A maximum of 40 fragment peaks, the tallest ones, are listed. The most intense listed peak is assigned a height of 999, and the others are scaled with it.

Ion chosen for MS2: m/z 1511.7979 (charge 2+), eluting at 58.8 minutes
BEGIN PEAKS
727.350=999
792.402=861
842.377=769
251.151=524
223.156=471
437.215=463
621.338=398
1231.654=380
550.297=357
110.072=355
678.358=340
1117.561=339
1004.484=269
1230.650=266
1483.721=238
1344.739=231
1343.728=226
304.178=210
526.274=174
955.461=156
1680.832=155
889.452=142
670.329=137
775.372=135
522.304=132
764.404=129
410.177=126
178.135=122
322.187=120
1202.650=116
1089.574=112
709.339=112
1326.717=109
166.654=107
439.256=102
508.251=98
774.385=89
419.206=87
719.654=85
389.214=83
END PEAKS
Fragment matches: y4 at 389.214 | y5 at 526.274 | y7 at 670.329 | y8 at 727.350 | y9 at 842.377 | y10 at 955.461 | y15 at 1483.721 | b2 at 251.151 | b3 at 322.187 | b4 at 437.215 | b5 at 550.297 | b6 at 621.338 | b7 at 678.358 | b8 at 792.402 | b9 at 889.452 | b10 at 1004.484 | b11 at 1117.561 | b12 at 1230.650 | b13 at 1343.728 | y8-H2O at 709.339 | b3-H2O at 304.178 | b4-H2O at 419.206 | b8-H2O at 774.385 | b8-NH3 at 775.372 | b13-NH3 at 1326.717 | a2 at 223.156 | a5 at 522.304 | a8 at 764.404 | a11 at 1089.574 | a12 at 1202.650 | internal PDLI at 439.256 | imm H at 110.072 | b12 isotope at 1231.654 | b13 isotope at 1344.739
Candidates, best first:
* HIADLAGNPDLILPVPAFNVIN(deam)GGSHAGNK	0.99
Modifications: deamidation on N22 | Chemical formula: C135H212N38O41 | Mass error: +4.6 ppm | Intensity explained: 93% | Cleavages seen: 19 of 29 | From protein: Beta-enolase (ENO3, P13929) | Position in protein: 133-162 | Organism: Homo sapiens | Observed mass: 3021.581 Da

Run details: The sample analysed here came from Homo sapiens. Sample conditions: clinical group: histologically normal; time: adult; material: esophagus; extract: basic reversed-phase peptide fractionation; method: basic reversed-phase fractionation, LTQ Orbitrap Velos; fraction: 01. Enzyme: trypsin. Fragmentation mode: HCD.